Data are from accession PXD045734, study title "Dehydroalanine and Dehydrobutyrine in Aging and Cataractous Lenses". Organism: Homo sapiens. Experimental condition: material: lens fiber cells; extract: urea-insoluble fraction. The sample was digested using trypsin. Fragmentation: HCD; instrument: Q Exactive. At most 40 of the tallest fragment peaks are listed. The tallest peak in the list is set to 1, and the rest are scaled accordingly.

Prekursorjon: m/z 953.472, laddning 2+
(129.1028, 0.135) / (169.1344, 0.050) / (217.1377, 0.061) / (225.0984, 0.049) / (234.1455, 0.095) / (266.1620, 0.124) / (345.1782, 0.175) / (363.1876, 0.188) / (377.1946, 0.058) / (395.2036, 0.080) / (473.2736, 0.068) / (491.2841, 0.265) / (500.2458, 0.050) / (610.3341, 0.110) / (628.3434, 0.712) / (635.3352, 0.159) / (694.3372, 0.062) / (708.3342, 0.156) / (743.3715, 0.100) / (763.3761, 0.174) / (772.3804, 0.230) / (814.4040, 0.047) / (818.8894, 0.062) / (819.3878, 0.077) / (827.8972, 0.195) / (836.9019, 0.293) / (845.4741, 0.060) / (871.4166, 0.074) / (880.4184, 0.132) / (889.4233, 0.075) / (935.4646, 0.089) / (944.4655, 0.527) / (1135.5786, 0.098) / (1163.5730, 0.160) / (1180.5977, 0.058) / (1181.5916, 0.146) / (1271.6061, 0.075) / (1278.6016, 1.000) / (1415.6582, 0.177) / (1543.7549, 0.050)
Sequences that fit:
- LMSFRPIC[Carbamidomethyl]SAN[Deamidated]HKESK - 0.99
PTMs: carbamidomethylation on C8 and deamidation on N11 | Bonds covered: 9 of 15 | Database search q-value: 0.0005 | Protein's organism: Homo sapiens | Order not shown by the fragments: L1-R5, P6-I7, C8-S9
Fragment matches:
1278.6016 → b11
628.3434 → y5
944.4655 → p-H2O++
836.9019 → b14++
491.2841 → y4
772.3804 → b13++
827.8972 → b14-H2O++
363.1876 → y3
1415.6582 → b12
345.1782 → y3-H2O
763.3761 → b13-H2O++
1163.5730 → b10
635.3352 → b5
708.3342 → b12++
129.1028 → y1-H2O
880.4184 → b15++
266.1620 → int. HK
610.3341 → y5-H2O
743.3715 → y6
1135.5786 → a10
234.1455 → y2
395.2036 → int. HKE
1271.6061 → y11
871.4166 → b15-H2O++
473.2736 → y4-H2O
217.1377 → a2
845.4741 → b7
377.1946 → int. HKE-H2O
1543.7549 → b13
814.4040 → y7